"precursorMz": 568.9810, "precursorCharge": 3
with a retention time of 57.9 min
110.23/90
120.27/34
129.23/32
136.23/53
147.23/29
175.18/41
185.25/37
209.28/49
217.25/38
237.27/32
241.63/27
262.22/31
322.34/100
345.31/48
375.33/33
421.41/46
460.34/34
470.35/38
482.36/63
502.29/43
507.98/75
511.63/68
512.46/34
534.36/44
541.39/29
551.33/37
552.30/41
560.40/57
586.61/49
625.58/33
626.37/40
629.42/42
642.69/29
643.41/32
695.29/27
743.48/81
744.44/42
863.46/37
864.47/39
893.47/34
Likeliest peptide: LAHVLSGANVNFHGLR, 0.99
Modifications: none
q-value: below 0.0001
Observed mass: 1703.921 Da
Annotated peaks: 322.34 (b3) | 110.23 (H immonium) | 743.48 (y6) | 507.98 (y14³⁺) | 482.36 (y4) | 586.61 (y11²⁺) | 345.31 (y3) | 421.41 (b4) | 534.36 (b5) | 744.44 (y6+i) | 629.42 (y5) | 175.18 (y1) | 185.25 (b2) | 863.46 (b9) | 120.27 (F immonium) | 375.33 (b8²⁺) | 642.69 (y12²⁺) | 241.63 (y4²⁺)

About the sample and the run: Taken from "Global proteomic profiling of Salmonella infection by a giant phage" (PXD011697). This sample is of Salmonella phage SPN3US origin. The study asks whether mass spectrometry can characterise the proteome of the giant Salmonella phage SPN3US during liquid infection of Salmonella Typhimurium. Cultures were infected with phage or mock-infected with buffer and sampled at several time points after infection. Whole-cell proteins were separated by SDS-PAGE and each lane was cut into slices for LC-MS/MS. Sample details: material: cells; medium: M9CA medium with glucose. The digesting enzyme was trypsin. Recorded on Orbitrap Fusion Lumos. The fragment scans are low resolution (about ±0.5 m/z).